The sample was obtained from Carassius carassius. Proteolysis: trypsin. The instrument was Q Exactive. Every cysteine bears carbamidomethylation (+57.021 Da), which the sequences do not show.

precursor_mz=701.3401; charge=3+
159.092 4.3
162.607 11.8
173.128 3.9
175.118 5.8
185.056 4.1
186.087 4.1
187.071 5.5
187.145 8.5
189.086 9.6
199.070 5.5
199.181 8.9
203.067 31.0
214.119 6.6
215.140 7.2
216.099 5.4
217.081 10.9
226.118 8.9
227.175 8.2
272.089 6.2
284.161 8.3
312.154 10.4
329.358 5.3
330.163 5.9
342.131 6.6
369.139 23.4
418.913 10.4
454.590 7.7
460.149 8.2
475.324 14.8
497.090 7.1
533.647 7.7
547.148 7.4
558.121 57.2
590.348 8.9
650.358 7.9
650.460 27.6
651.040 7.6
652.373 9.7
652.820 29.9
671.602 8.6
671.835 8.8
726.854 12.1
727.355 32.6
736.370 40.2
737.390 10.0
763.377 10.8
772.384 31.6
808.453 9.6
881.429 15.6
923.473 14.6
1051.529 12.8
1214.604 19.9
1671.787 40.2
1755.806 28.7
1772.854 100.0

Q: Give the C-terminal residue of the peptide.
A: Lysine, symbol K.

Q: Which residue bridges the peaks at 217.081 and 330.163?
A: The two peaks differ by 113.082; this matches leucine or isoleucine (L/I), residue mass 113.084.

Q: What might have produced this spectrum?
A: DTITNSQGAYQDAFDISKK
Reliability: 99%

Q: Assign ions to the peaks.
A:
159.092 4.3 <unassigned>
162.607 11.8 <unassigned>
173.128 3.9 <unassigned>
175.118 5.8 <unassigned>
185.056 4.1 <unassigned>
186.087 4.1 <int QG>
187.071 5.5 <int DA>
187.145 8.5 <int TI-28>
189.086 9.6 <a2>
199.070 5.5 <b2-18>
199.181 8.9 <unassigned>
203.067 31.0 <unassigned>
214.119 6.6 <unassigned>
215.140 7.2 <int TI>
216.099 5.4 <int TN>
217.081 10.9 <b2>
226.118 8.9 <unassigned>
227.175 8.2 <unassigned>
272.089 6.2 <unassigned>
284.161 8.3 <unassigned>
312.154 10.4 <b3-18>
329.358 5.3 <unassigned>
330.163 5.9 <b3>
342.131 6.6 <unassigned>
369.139 23.4 <unassigned>
418.913 10.4 <unassigned>
454.590 7.7 <unassigned>
460.149 8.2 <unassigned>
475.324 14.8 <y4>
497.090 7.1 <unassigned>
533.647 7.7 <unassigned>
547.148 7.4 <unassigned>
558.121 57.2 <unassigned>
590.348 8.9 <y5>
650.358 7.9 <unassigned>
650.460 27.6 <unassigned>
651.040 7.6 <unassigned>
652.373 9.7 <unassigned>
652.820 29.9 <unassigned>
671.602 8.6 <unassigned>
671.835 8.8 <y12^2+>
726.854 12.1 <y13-18^2+>
727.355 32.6 <y13-17^2+>
736.370 40.2 <unassigned>
737.390 10.0 <unassigned>
763.377 10.8 <unassigned>
772.384 31.6 <unassigned>
808.453 9.6 <y7>
881.429 15.6 <unassigned>
923.473 14.6 <y8>
1051.529 12.8 <y9>
1214.604 19.9 <y10>
1671.787 40.2 <y15>
1755.806 28.7 <y16-17>
1772.854 100.0 <y16>

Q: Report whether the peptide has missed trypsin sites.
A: Cleavage was missed after K18, for a total of 1.

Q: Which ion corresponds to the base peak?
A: m/z 1772.854 is y16: the last 16 residues (TNSQGAYQDAFDISKK), charge 1+.